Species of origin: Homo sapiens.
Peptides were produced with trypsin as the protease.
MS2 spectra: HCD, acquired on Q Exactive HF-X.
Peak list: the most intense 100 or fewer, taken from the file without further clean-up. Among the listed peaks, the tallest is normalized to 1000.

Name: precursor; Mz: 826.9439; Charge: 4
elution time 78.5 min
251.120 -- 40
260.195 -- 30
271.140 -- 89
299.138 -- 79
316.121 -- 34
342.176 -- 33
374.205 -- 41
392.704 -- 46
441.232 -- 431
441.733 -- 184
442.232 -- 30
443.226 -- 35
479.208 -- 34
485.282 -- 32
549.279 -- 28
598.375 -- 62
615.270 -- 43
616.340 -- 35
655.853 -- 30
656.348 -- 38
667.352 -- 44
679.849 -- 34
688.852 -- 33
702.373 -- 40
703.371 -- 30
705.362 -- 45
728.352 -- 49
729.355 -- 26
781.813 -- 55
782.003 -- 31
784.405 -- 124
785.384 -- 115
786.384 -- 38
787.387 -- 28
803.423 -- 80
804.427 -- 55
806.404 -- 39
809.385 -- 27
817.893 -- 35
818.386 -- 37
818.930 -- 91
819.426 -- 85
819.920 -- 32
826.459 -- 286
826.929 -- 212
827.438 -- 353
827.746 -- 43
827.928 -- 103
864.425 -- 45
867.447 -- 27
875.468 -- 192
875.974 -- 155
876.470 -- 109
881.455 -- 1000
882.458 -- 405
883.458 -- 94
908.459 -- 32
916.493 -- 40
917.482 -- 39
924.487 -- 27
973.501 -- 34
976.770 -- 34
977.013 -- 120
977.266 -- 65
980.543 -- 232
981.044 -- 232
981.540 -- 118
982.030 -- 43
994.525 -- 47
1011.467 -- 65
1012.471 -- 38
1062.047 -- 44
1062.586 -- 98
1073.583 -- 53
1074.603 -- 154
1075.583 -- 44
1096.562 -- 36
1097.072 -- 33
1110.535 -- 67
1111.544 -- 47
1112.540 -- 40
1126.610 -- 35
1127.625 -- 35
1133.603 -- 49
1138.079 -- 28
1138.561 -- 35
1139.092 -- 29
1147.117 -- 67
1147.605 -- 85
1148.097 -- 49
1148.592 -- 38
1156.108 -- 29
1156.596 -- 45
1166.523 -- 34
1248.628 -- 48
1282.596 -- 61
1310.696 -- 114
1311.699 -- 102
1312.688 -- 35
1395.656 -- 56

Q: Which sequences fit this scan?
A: REVDDLGPEVGDIKIIPLYSTLPPQQQQR (secure)

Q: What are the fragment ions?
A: 784.405 y6 | 392.704 y6^2 | 881.455 y7 +P | 441.232 y7^2 | 994.525 y8 +L | 615.270 b5 | 728.352 b6 +L | 785.384 b7 +G | 1011.467 b9 +PE | 1110.535 b10 +V | 1282.596 b12 +GD | 1395.656 b13 +I | 818.930 b15^2 +KI | 875.468 b16^2 +I | 616.340 b17^3 +P | 980.543 b18^2 +L | 1062.047 b19^2 +Y | 1156.108 b21^2 +ST | 299.138 b5-18^2 | 864.425 b8-18 | 1096.562 b20-18^2 | 1147.117 b21-18^2 | 374.205 internal-PLY | 441.733 y7^2+i | 442.232 y7^2+2i | 729.355 b6+i | 786.384 b7+i | 787.387 b7+2i | 819.426 b15^2+i | 875.974 b16^2+i | 876.470 b16^2+2i | 882.458 y7+i | 883.458 y7+2i | 981.044 b18^2+i | 981.540 b18^2+2i | 1012.471 b9+i | 1097.072 b20-18^2+i | 1111.544 b10+i | 1112.540 b10+2i
Probable second peptide in the scan: AAQAPSSFQLLYDLK (2+, m/z 826.44): 260.195 y2 | 271.140 b3 | 342.176 b4 | 1126.610 y9 | 1310.696 y11